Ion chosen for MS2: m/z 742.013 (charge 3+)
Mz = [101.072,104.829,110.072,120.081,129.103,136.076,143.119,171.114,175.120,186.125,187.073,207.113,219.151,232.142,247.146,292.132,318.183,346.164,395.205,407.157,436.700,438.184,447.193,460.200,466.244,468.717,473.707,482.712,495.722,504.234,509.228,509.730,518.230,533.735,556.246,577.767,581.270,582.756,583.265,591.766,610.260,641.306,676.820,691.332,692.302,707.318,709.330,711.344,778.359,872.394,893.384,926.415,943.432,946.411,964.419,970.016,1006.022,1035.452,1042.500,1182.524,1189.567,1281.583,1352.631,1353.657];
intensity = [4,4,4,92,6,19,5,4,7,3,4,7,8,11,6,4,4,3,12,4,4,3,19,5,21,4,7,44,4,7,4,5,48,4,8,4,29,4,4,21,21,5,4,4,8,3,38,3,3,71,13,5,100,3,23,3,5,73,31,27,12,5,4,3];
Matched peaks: 175.120 -> y1, 232.142 -> y2, 395.205 -> y3, 466.244 -> y4, 581.270 -> y5, 709.330 -> y6, 872.394 -> y7, 436.700 -> y7++, 943.432 -> y8, 1042.500 -> y9, 1189.567 -> y10, 610.260 -> b6, 707.318 -> b7, 778.359 -> b8, 893.384 -> b9, 447.193 -> b9++, 964.419 -> b10, 482.712 -> b10++, 1035.452 -> b11, 518.230 -> b11++, 1182.524 -> b12, 591.766 -> b12++, 1281.583 -> b13, 641.306 -> b13++, 1352.631 -> b14, 676.820 -> b14++, 692.302 -> y6-NH3, 346.164 -> y6-H2O++, 438.184 -> b9-H2O++, 946.411 -> b10-H2O, 473.707 -> b10-H2O++, 509.228 -> b11-H2O++, 582.756 -> b12-H2O++, 101.072 -> a2, 143.119 -> int VA-CO, 171.114 -> int VA, 187.073 -> int AD, 219.151 -> int FV-CO, 247.146 -> int FV, 292.132 -> int YQ, 318.183 -> int AFV, 407.157 -> int YQD, 110.072 -> H immonium, 120.081 -> F immonium, 136.076 -> Y immonium, 509.730 -> b11-H2O++ iso1
Likeliest peptide: AGQSHEPADAAFVAYQDAYGR
Confidence: firm
Next best: n/a
Formula: C97H138N28O33 | Calculated monoisotopic mass: 2222.9981 Da | Explained intensity: 91% | Bond coverage: 15 of 20 | Order not shown by the fragments: A1-E6

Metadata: Sample conditions: material: cells; genotype: wild type; treatment: electron donor: methanol; dose: 20 mM; medium: sulfate basal medium with cobalt and vitamin B12; time: mid-exponential phase. Proteins were proteolysed with trypsin. The instrument was Orbitrap Exploris 480, and the fragmentation method was HCD.